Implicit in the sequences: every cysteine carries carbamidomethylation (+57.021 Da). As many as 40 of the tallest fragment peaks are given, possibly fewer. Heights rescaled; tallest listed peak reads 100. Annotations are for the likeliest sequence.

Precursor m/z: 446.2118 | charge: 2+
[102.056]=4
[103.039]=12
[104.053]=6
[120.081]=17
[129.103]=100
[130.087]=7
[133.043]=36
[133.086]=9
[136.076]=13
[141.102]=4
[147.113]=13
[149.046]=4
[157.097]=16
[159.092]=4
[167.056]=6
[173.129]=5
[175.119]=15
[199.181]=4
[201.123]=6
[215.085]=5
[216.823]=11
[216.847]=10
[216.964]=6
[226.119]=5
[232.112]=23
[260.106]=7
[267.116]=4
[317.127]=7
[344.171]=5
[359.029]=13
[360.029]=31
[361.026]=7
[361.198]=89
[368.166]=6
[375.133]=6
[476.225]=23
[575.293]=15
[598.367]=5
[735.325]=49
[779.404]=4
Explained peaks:
175.12 → y1
361.20 → y2
476.23 → y3
575.29 → y4
735.33 → y5
368.17 → y5(2+)
157.10 → b2
317.13 → b3
344.17 → y2-NH3
129.10 → a2
232.11 → internal-VC-CO
260.11 → internal-VC
375.13 → internal-CVD
133.04 → imm C(cam)
159.09 → imm W
Peptide candidates:
- GVCVDWR [almost certain, 99%]
Modified residues: only the fixed ones | Molecular formula: C38H58N12O11S | Precursor mass error: +2.4 ppm | Share of listed intensity explained: 66% | Bond coverage: 5 of 6 | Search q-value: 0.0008 | Neutral mass: 890.409 Da | Residues whose order the peaks leave open: G1-V2

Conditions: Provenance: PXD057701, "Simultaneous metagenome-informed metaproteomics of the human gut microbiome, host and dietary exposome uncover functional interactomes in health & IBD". The study covers Homo sapiens and Mus musculus. The protease here was trypsin. Fragmentation technique: HCD.